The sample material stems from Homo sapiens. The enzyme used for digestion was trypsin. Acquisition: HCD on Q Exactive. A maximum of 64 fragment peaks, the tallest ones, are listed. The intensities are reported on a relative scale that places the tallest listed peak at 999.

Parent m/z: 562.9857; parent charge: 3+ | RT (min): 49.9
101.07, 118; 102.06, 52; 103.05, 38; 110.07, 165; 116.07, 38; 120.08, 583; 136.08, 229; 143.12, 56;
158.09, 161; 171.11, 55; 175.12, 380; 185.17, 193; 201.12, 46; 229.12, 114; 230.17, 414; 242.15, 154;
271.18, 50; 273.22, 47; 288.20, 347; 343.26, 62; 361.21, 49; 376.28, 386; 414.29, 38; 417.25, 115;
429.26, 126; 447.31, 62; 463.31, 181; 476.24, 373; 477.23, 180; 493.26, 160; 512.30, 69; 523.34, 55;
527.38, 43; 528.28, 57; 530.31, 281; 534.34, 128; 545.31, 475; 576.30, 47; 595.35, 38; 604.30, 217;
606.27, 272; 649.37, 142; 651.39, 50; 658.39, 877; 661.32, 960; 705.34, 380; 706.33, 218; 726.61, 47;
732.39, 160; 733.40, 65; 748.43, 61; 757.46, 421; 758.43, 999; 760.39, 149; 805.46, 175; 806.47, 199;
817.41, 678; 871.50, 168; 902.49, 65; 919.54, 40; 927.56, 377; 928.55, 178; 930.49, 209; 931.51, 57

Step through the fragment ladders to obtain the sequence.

The precursor is at m/z 562.9857, its charge is 3+, and its neutral mass is 1685.935 Da.

y ladder (C-terminus first), start = water + proton (19.018):
y1 175.12: +156.10 = R
y2 288.20: +113.08 = L/I
y3 417.25: +129.05 = E
y4 545.31: +128.06 = Q
y5 658.39: +113.08 = L/I
y6 757.46: +99.07 = V
y8 927.56: +170.10 = possibly A + V, or G + L/I (order not shown)
Intact peptide (MH+) less the final y ion: 759.38 = a gap that this step does not resolve

From the N-terminus, the b series, with one proton (1.007) as its origin:
b1 361.21: +360.20 = M with the terminal +229.16
b2 476.24: +115.03 = D
b3 604.30: +128.06 = Q
b4 661.32: +57.02 = G
b5 760.39: +99.07 = V
b6 817.41: +57.02 = G
b7 930.49: +113.08 = L/I

[+229.1629]-MDQGVGLVLQELR, calculated mass 1685.934 Da, is the peptide that was matched. The steps do not tell L from I, so the letters chosen there are not shown by the ladders.

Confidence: 99%
Peak assignments: 101.07 imm Q | 102.06 imm E | 143.12 internal-GL-CO | 158.09 y1-NH3 | 171.11 internal-GL | 175.12 y1 | 230.17 cleaved tag | 242.15 internal-LQ | 271.18 y2-NH3 | 288.20 y2 | 361.21 b1 | 417.25 y3 | 476.24 b2 | 528.28 y4-NH3 | 545.31 y4 | 576.30 a3 | 604.30 b3 | 658.39 y5 | 661.32 b4 | 757.46 y6 | 760.39 b5 | 817.41 b6 | 902.49 a7 | 927.56 y8 | 930.49 b7